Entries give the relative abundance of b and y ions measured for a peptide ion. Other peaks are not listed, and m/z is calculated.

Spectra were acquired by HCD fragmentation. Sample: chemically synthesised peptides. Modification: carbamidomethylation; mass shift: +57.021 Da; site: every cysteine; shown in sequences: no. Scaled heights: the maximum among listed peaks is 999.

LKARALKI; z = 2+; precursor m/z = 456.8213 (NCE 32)
132.102	180	y(1)
242.186	90	b(2)
260.197	210	y(2)
313.223	90	b(3)
391.274	450	b(7)²⁺
400.279	689	y(7)²⁺
469.325	110	b(4)
540.362	839	b(5)
600.419	50	y(5)
653.446	519	b(6)
671.456	999	y(6)
781.541	360	b(7)
799.551	689	y(7)

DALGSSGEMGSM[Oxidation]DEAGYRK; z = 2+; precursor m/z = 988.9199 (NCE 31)
187.071	699	b(2)
300.155	450	b(3)
303.214	300	y(2)
357.177	400	b(4)
444.209	250	b(5)
523.299	500	y(4)
594.336	549	y(5)
717.305	200	b(8)
723.378	799	y(6)
723.803	300	y(13)²⁺
767.319	300	y(14)²⁺
810.835	300	y(15)²⁺
838.405	350	y(7)
839.346	949	y(16)²⁺
895.888	699	y(17)²⁺
905.367	150	b(10)
931.406	450	y(18)²⁺
985.441	300	y(8)
1072.473	250	y(9)
1129.494	999	y(10)
1260.535	699	y(11)
1446.599	549	y(13)
1533.631	500	y(14)
1620.663	200	y(15)
1677.684	450	y(16)

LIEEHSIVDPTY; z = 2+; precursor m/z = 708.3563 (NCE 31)
182.081	549	y(1)
227.175	200	b(2)
283.129	460	y(2)
356.218	40	b(3)
380.182	939	y(3)
411.721	20	b(7)²⁺
485.261	30	b(4)
495.209	230	y(4)
518.769	140	b(9)²⁺
567.295	50	b(10)²⁺
617.819	40	b(11)²⁺
622.320	260	b(5)
709.352	420	b(6)
822.436	290	b(7)
921.504	400	b(8)
931.452	10	y(8)
1036.531	999	b(9)
1133.584	30	b(10)
1189.537	30	y(10)
1234.631	40	b(11)

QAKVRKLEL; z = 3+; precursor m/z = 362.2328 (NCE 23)
132.102	70	y(1)
356.235	999	b(6)²⁺
443.298	30	y(7)²⁺
477.298	90	b(8)²⁺
478.816	60	y(8)²⁺

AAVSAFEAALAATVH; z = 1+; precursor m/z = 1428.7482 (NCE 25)
427.230	106	y(4)
498.267	272	y(5)
611.351	182	y(6)
676.330	91	b(7)
682.388	166	y(7)
747.367	136	b(8)
753.425	166	y(8)
818.404	484	b(9)
882.468	76	y(9)
931.488	575	b(10)
1002.525	999	b(11)
1029.536	76	y(10)
1073.563	711	b(12)
1174.610	333	b(13)
1273.679	151	b(14)

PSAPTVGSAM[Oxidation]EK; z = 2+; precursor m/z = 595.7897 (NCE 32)
147.113	40	y(1)
185.092	390	b(2)
256.129	420	b(3)
276.155	30	y(2)
353.182	40	b(4)
423.191	80	y(3)
454.230	20	b(5)
468.229	500	y(9)²⁺
494.228	80	y(4)
503.747	100	y(10)²⁺
553.298	30	b(6)
581.260	90	y(5)
638.281	589	y(6)
737.350	280	y(7)
838.398	290	y(8)
935.450	999	y(9)
1006.487	210	y(10)
1093.519	260	y(11)

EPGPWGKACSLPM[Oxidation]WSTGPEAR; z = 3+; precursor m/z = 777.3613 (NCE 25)
175.119	20	y(1)
246.156	50	y(2)
452.220	10	y(8)²⁺
472.251	30	y(4)
525.737	10	y(9)²⁺
529.273	100	y(5)
535.740	10	b(10)²⁺
567.256	10	b(5)
574.264	999	y(10)²⁺
592.282	30	b(11)²⁺
630.321	140	y(6)
630.806	30	y(11)²⁺
714.326	20	b(13)²⁺
717.353	210	y(7)
807.366	20	b(14)²⁺
882.414	40	y(16)²⁺
903.432	250	y(8)
1023.980	20	y(18)²⁺
1050.467	70	y(9)
1070.472	10	b(10)
1147.520	380	y(10)
1183.556	130	b(11)

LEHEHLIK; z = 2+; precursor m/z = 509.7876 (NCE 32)
147.113	799	y(1)
243.134	150	b(2)
260.197	400	y(2)
323.651	160	b(5)²⁺
373.281	100	y(3)
380.193	599	b(3)
388.724	999	y(6)²⁺
453.246	220	y(7)²⁺
509.235	100	b(4)
639.382	280	y(5)
646.294	589	b(5)
759.378	769	b(6)
776.441	709	y(6)
872.462	220	b(7)
905.484	200	y(7)